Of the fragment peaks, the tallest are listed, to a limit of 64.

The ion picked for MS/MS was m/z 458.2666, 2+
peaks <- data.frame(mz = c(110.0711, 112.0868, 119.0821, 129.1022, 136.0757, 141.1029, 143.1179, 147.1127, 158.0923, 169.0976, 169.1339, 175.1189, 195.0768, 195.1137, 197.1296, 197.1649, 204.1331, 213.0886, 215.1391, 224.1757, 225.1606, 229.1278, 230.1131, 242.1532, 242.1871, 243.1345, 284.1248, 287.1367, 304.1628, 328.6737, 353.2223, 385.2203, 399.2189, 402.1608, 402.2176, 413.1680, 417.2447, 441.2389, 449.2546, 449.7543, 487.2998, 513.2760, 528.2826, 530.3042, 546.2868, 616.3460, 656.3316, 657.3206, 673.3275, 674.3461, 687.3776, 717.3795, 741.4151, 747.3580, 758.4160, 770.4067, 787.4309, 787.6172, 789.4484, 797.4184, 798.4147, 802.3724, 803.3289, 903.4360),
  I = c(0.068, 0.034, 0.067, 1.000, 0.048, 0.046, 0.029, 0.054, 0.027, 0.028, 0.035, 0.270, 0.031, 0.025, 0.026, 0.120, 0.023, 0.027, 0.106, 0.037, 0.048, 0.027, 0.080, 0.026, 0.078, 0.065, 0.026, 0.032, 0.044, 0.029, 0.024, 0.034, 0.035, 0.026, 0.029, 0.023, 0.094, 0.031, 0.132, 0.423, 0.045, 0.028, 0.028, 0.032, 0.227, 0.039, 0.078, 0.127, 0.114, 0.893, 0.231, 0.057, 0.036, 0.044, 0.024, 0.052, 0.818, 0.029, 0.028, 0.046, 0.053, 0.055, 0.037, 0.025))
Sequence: KLQEIER
Estimated confidence: 0.99
Other candidates: none close
Mods: none
Calculated monoisotopic mass: 914.5185 Da
Error: +0.1 ppm
Backbone bonds with an ion: 6 of 6
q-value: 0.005
From protein: Vitamin K-dependent gamma-carboxylase (Ggcx, Q9QYC7)
Identified fragments: y1+ +R (175.12), y2+ +E (304.16), y3+ +I (417.24), y4+ +E (546.29), y5+ +Q (674.35), y6+ +L (787.43), b2+ +KL (242.19), b6+ (741.42), y1-NH3+ (158.09), y2-NH3+ (287.14), y4-H2O+ (528.28), y5-H2O+ (656.33), y5-NH3+ (657.32), y5-H2O++ (328.67), y6-NH3+ (770.41), b2-H2O+ (224.18), b2-NH3+ (225.16), b3-NH3+ (353.22), p-NH3++ (449.75), internal EI-CO (215.14), internal EI (243.13), immonium R-NH3 (112.09)

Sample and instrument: Organism(s): Mus musculus. Recorded for this sample: material: primary myoblasts; genotype: floxed control (Tnf flox); time: 2 days differentiation; extract: cytoplasmic protein fraction. The peptides come from proteins digested with trypsin. Spectra from Orbitrap Exploris 480, fragmentation method HCD.